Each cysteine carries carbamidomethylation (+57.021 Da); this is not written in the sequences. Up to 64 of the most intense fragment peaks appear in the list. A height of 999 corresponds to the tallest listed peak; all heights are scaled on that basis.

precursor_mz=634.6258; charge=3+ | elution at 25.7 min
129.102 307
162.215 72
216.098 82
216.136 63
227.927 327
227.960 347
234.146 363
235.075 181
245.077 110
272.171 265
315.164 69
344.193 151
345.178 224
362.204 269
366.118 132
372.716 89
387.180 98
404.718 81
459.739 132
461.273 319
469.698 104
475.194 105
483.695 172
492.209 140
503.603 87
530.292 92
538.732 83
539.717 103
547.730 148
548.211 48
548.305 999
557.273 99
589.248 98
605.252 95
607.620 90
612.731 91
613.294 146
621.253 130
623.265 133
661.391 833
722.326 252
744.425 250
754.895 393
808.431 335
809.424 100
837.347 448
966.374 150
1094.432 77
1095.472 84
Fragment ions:
- y2 +SK, 234.146
- y3 +Q, 362.204
- y4 +V, 461.273
- y5 +S, 548.305
- y6 +L, 661.391
- y7 +M[Oxidation], 808.431
- y7++, 404.718
- b2 +M[Oxidation]S, 235.075
- b3 +M, 366.118
- b6 +KEV, 722.326
- b7 +D, 837.347
- b8++ +E, 483.695
- b9 +Q, 1094.432
- b9++, 547.730
- b10++ +M[Oxidation], 621.253
- y1-H2O, 129.102
- y2-H2O, 216.136
- y3-H2O, 344.193
- y3-NH3, 345.178
- y5-H2O, 530.292
- y7-CH4SO, 744.425
- y7-CH4SO++, 372.716
- y8-H2O++, 459.739
- b5-H2O, 605.252
- b8-NH3++, 475.194
- b9-H2O++, 538.732
- b10-NH3++, 612.731
- p-CH4SO+++, 613.294
- internal QS, 216.098
- internal DE, 245.077
Interpretation: M[Oxidation]SMKEVDEQM[Oxidation]LSVQSK [0.98]
Modifications: oxidation on M1 and oxidation on M10
Formula: C76H132N20O30S3
Monoisotopic mass: 1900.8580 Da
Mass error: -1.3 ppm
Intensity explained: 71%
Bonds covered: 11 of 15
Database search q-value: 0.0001
Measured neutral mass: 1900.856 Da

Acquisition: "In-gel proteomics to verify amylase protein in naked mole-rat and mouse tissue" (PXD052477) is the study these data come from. Species listed for the study: Mus musculus and Heterocephalus glaber. Cleaved with trypsin. Instrument: Orbitrap Exploris 480; fragmentation: HCD.